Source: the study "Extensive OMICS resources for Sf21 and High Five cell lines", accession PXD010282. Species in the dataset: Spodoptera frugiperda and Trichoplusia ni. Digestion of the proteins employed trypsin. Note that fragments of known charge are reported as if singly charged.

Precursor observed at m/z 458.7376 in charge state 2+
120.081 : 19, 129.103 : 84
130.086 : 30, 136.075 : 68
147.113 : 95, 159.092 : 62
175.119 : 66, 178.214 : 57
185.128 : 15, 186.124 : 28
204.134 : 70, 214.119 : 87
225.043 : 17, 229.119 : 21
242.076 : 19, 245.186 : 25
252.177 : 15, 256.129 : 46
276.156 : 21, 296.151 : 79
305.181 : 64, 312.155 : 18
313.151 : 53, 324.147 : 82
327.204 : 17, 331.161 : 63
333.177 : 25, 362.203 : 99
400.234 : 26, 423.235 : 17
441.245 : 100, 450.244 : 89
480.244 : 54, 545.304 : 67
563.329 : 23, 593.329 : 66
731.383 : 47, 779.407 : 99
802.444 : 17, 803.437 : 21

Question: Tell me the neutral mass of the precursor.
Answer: 915.461 Da; that is (m/z − 1.00728) times 2.

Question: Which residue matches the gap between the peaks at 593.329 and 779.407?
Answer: That is a gap of 186.078, so it matches tryptophan (W) (residue mass 186.079).

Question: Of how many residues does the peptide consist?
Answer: 7 amino acid residues.

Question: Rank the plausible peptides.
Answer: HWLFGEK (confidence 99%)

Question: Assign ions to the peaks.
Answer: Imm-F (120.081); y1-H2O (129.103); y1-NH3 (130.086); y1 (147.113); Imm-W (159.092); y2 (276.156); a2 (296.151); b5-H2O++ (312.155); b2 (324.147); y3 (333.177); y4 (480.244); y5 (593.329); y6 (779.407)

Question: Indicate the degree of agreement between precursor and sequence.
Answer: Expected m/z 458.7374; deviation +0.4 ppm.

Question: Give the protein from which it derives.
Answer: Palmitoyltransferase (SFRICE_001739, A0A2H1V670, Spodoptera frugiperda), residues 340 to 346 (other genes whose proteins hold it: 2).